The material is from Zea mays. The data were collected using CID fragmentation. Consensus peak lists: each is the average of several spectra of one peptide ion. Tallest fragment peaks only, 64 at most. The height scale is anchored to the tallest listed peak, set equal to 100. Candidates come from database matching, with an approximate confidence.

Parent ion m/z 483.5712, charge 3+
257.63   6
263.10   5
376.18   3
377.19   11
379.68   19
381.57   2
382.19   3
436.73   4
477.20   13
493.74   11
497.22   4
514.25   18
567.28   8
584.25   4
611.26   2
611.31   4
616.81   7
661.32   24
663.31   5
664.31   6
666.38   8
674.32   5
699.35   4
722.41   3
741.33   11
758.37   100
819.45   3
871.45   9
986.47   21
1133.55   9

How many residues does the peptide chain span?
A total of 12 residues.

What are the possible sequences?
  TDVFDLPFHMAR - very strong

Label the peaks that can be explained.
257.63 -> y4++, 263.10 -> internal FD, 376.18 -> internal FDL, 377.19 -> y3+, 379.68 -> y6++, 477.20 -> internal DVFD, 493.74 -> y8++, 497.22 -> y4-NH3+, 514.25 -> y4+, 567.28 -> y9++, 584.25 -> internal PFHMA, 616.81 -> y10++, 661.32 -> y5+, 674.32 -> y11++, 741.33 -> y6-NH3+, 758.37 -> y6+, 871.45 -> y7+, 986.47 -> y8+, 1133.55 -> y9+

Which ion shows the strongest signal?
The annotation at m/z 758.37 is y6+, which stands for the last 6 residues (PFHMAR), charge 1+.